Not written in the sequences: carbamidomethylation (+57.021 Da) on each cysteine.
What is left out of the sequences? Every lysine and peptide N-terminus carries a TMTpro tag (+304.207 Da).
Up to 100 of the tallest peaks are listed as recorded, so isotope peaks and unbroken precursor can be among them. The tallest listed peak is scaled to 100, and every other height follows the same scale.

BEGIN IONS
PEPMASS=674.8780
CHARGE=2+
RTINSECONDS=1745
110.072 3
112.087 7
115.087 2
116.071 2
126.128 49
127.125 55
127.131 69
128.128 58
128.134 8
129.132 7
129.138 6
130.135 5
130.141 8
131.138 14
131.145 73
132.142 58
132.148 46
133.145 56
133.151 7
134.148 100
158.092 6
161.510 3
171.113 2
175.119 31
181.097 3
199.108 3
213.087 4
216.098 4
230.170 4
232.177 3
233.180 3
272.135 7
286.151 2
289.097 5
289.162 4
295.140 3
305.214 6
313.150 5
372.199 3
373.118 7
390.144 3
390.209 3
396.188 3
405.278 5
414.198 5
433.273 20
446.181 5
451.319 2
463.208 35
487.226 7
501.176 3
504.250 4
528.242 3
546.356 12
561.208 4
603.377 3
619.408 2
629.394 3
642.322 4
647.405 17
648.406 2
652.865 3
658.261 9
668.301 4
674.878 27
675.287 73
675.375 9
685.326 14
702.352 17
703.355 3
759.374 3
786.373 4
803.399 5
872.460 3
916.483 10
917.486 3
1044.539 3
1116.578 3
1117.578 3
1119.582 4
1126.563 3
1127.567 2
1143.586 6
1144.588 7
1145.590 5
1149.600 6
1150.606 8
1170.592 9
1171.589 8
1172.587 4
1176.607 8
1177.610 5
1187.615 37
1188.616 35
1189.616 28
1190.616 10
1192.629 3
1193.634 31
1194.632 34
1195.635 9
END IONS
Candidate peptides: {"QLTPTNTNR": 0.99}
Modifications: only the fixed ones
Formula: C50[13C]7H98N16[15N]2O19
Monoisotopic mass: 1347.7431 Da
Error: -1.2 ppm
Bonds covered: 7 of 8
Taxon: Homo sapiens
Peptide ends: one end was not made by the enzyme
Order not shown by the fragments: P4-T5
Assigned peaks:
imm R-NH3 112.087
reporter ion 126.128
reporter ion 127.125
reporter ion 127.131
reporter ion 128.128
reporter ion 128.134
reporter ion 129.132
reporter ion 129.138
reporter ion 130.135
reporter ion 130.141
reporter ion 131.138
reporter ion 131.145
reporter ion 132.142
reporter ion 132.148
reporter ion 133.145
reporter ion 133.151
reporter ion 134.148
y1-NH3 158.092
y1 175.119
y2-NH3 272.135
y2 289.162
internal PTN-H2O 295.140
whole tag 305.214
internal PTN 313.150
y3-H2O 372.199
y3 390.209
a1 405.278
internal TPTN 414.198
b1 433.273
y4-NH3 487.226
y4 504.250
internal PTNTN 528.242
b2 546.356
a3 619.408
b3-H2O 629.394
b3 647.405
b3 isotope 648.406
precursor(2+) 674.878
precursor(2+) isotope 675.375
y6-NH3 685.326
y6 702.352
y6 isotope 703.355
y7-NH3 786.373
y7 803.399
y8 916.483
y8 isotope 917.486

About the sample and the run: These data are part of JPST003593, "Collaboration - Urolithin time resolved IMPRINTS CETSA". Origin (species): Homo sapiens. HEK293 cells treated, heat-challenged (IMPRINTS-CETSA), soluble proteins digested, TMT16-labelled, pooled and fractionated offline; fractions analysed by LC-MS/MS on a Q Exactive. Conditions of this sample: strain: HEK293; material: cells; fraction: 8. The sample was digested using trypsin. Precursors were fragmented using HCD; instrument: Q Exactive.